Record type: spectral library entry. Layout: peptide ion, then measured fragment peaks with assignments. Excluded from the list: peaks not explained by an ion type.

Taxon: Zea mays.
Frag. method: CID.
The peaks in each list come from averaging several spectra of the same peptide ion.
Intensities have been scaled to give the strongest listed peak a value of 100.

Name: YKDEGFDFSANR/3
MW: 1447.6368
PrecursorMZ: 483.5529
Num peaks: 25
235.1005 4 int. FS
289.1521 5 y(2)
320.1201 8 int. GFD
342.1769 8 y(3)-H2O
360.1936 50 y(3)
407.1865 9 b(3)
420.1790 5 y(7)-NH3++
429.2070 10 y(4)-H2O
430.1863 37 int. KDEG
447.2220 100 y(4)
575.2383 4 b(5)-H2O
576.2694 11 y(5)-H2O
577.2533 10 y(5)-NH3
593.2515 18 b(5)
594.2447 7 b(5) M+1
594.2882 70 y(5)
595.2402 6 b(5) M+2
634.7736 6 y(11)-NH3++
691.3042 10 y(6)-H2O
709.3182 52 y(6)
722.3075 12 b(6)-H2O
740.3126 20 b(6)
839.3383 5 y(7)-NH3
855.3377 52 b(7)
1002.3958 3 b(8)
Probability correct: 99%

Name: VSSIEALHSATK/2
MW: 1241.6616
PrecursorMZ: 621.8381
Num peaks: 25
256.1211 10 b(3)-H2O
274.1351 12 b(3)
369.2059 6 b(4)-H2O
406.2228 13 y(4)
428.7225 8 y(8)++
451.2241 9 int. EALH
485.2620 11 y(9)++
498.2517 4 b(10)++
519.7764 10 y(10)-H2O++
525.2710 8 y(5)-H2O
528.7822 24 y(10)++
543.2798 26 y(5)
563.2889 8 y(11)-H2O++
572.2964 27 y(11)++
612.8257 11 prec-H2O++
656.3658 40 y(6)
727.3997 60 y(7)
837.4398 5 b(8)
838.4313 19 y(8)-H2O
856.4404 100 y(8)
969.5243 24 y(9)
1038.5515 5 y(10)-H2O
1056.5526 39 y(10)
1126.5758 5 y(11)-NH3
1143.5848 25 y(11)
Probability correct: 99%

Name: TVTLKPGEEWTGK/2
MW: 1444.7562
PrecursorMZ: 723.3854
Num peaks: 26
284.1547 8 b(3)-H2O
302.1657 16 b(3)
305.1758 7 y(3)
343.2274 7 int. TLK
387.2529 5 a(4)
397.2368 14 b(4)-H2O
415.2474 10 b(4)
491.2510 8 y(4)
543.3403 8 b(5)
599.2361 4 int. PGEEW
620.2932 6 y(5)
623.3169 25 y(11)++
640.3924 4 b(6)
700.2835 5 int. PGEEWT
714.3686 11 prec-H2O++
714.8681 13 prec-NH3++
806.3561 6 y(7)
826.4538 3 b(8)
885.4016 7 y(8)-H2O
903.4074 100 y(8)
955.4968 6 b(9)
1031.5024 22 y(9)
1141.5746 3 b(10)
1144.5844 7 y(10)
1242.6206 4 b(11)
1245.6306 10 y(11)
Probability correct: 99%